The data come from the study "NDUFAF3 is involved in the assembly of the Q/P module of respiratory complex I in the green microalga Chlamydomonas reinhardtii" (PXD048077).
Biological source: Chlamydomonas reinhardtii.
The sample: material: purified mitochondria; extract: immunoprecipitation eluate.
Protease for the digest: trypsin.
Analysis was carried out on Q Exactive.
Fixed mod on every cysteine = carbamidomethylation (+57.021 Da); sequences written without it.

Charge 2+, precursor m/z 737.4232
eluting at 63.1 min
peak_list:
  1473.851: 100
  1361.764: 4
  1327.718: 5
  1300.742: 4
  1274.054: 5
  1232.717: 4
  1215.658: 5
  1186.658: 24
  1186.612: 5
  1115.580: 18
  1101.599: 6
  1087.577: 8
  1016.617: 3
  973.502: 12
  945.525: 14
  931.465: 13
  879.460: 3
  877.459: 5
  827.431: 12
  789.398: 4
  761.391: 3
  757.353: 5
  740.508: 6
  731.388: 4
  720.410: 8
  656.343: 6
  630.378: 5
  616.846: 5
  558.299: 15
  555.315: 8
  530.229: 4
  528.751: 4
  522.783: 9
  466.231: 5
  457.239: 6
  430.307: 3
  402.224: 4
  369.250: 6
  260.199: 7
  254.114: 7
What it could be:
1. LAGFADRLEAAVLK (99%)
Modifications: none
Calculated mass: 1472.8351 Da
Intensity explained: 58%
Bonds covered: 8 of 13
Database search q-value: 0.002
Taxon: Chlamydomonas reinhardtii
Measured neutral mass: 1472.832 Da
Residues the ladder does not order: L1-G3, F4-R7
Identified fragments:
m/z 1473.851: precursor
m/z 1115.580: b11
m/z 558.299: b11++
m/z 945.525: a9
m/z 827.431: b8-NH3
m/z 973.502: b9
m/z 522.783: b10++
m/z 260.199: y2
m/z 1215.658: y11-NH3
m/z 1327.718: b13
m/z 630.378: y6
m/z 616.846: y11++
m/z 1232.717: y11
m/z 731.388: b7
m/z 430.307: y4